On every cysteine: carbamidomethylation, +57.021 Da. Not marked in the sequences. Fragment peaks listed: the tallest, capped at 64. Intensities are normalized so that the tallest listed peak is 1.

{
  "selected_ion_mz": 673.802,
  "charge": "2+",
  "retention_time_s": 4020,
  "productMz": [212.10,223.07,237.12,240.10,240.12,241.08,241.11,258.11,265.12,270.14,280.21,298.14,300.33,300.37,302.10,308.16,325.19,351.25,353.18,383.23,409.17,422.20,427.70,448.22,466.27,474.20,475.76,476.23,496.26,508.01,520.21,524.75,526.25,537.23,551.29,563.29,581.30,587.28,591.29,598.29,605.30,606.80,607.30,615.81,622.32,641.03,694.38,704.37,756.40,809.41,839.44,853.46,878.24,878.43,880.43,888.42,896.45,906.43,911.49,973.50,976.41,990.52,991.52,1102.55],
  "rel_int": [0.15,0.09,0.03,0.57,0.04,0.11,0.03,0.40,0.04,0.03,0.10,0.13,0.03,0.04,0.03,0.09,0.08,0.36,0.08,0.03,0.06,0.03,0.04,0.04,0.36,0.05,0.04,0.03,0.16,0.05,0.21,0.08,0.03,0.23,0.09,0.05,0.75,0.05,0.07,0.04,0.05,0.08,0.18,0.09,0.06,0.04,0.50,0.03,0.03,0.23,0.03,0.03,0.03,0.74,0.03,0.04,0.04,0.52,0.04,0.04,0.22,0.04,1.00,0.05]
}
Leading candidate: EQIS(+79.97)DIDDAVR(+6.02)
ID confidence: 99%
Close rivals: none found
Modified residues: phosphorylation on S4 and a heavy SILAC label on R11
Chemical formula: C45[13C]6H86N15O25P
Cleavages seen: 8 of 10
Protein match: Activated RNA polymerase II transcriptional coactivator p15 (SUB1, P53999)
Position in protein: 115-125
Precursor neutral mass: 1345.589 Da
Residues the ladder does not order: E1-Q2, V10-R11
Peak identities:
- y2, 280.21
- y3, 351.25
- y4, 466.27
- y5, 581.30
- y6, 694.38
- y7, 809.41
- y8, 976.41
- b2, 258.11
- y5-H2O, 563.29
- y8-H3PO4, 878.43
- y9-H3PO4, 991.52
- y9-H3PO4(2+), 496.26
- b2-H2O, 240.10
- b2-NH3, 241.08
- b3-H2O, 353.18
- internal DDA, 302.10

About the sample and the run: The specimen is from Homo sapiens. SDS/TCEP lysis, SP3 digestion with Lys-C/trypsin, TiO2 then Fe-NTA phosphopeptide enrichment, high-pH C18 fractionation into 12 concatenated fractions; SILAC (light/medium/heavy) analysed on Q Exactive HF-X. Recorded for this sample: strain: Jurkat (CD22BBz CAR clone) co-incubated with NALM6; material: cells; time: 15 min co-incubation; extract: phosphopeptides (TiO2 and Fe-NTA enrichment); fraction: high pH fraction 6. Protease for the digest: trypsin. Spectra were acquired by HCD fragmentation; the instrument was Q Exactive HF-X.